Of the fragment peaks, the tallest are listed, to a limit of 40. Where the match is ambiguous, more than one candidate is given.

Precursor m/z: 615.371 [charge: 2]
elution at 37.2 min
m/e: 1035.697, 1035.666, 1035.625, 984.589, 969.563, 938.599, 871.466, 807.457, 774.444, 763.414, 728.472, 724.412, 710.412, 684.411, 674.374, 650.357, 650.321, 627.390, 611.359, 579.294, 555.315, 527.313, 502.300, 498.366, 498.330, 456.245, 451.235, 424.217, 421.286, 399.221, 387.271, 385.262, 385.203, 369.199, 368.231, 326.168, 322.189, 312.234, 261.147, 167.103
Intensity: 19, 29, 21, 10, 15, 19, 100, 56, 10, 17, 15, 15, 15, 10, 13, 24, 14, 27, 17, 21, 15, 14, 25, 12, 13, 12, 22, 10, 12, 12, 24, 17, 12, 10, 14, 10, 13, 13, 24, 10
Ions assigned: y3 at 387.271, y7^2 at 421.286, y4 at 502.300, y6 at 728.472, y8 at 938.599, y9 at 1035.666
Peptide: GHPPLLLDVLR
Assignment confidence: very high, 99%
Modifications: none
Bonds covered: 6 of 10
Neutral mass: 1228.727 Da

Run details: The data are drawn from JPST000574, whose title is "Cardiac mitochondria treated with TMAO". Sample: Mus musculus. Digested with trypsin. Run on TripleTOF 5600.